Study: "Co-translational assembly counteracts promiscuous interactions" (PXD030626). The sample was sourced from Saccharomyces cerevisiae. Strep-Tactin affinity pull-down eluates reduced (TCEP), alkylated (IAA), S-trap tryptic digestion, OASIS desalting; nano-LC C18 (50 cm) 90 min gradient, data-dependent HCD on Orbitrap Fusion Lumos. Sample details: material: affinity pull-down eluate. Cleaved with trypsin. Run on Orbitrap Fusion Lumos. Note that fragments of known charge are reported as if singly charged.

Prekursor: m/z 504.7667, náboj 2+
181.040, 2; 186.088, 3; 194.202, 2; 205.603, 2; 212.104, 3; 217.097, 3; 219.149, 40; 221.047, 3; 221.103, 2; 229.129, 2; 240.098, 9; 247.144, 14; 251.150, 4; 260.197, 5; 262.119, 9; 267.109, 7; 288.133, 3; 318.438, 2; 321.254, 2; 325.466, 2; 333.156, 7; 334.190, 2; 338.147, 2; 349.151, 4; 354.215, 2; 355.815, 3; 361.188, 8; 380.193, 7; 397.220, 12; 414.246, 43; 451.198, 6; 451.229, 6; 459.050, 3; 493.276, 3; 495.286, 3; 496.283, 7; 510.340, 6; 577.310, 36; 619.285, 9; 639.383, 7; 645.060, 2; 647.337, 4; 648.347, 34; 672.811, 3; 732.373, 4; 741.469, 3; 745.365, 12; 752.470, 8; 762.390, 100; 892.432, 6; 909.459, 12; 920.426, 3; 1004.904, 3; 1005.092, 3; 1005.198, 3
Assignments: {"414.246": "y4", "577.310": "y5 +Y", "648.347": "y6 +A", "762.390": "y7 +N", "909.459": "y8 +F", "247.144": "b2 +VF", "361.188": "b3 +N", "397.220": "y4-17", "892.432": "y8-17", "745.365": "b7-18", "219.149": "a2", "186.088": "internal NA", "262.119": "internal FN", "333.156": "internal FNA", "349.151": "internal NAY"}
ID: VFNAYPAAR
Conf.: 0.99
Modifications: none; Monoisotopic mass: 1007.5189 Da; Mass error: -0.0 ppm; Intensity explained: 69%; Bonds covered: 5 of 8; From protein: Fatty acid synthase subunit beta (FAS1, P07149); Protein positions: 983-991; Taxon: Saccharomyces cerevisiae; Order not shown by the fragments: P6-R9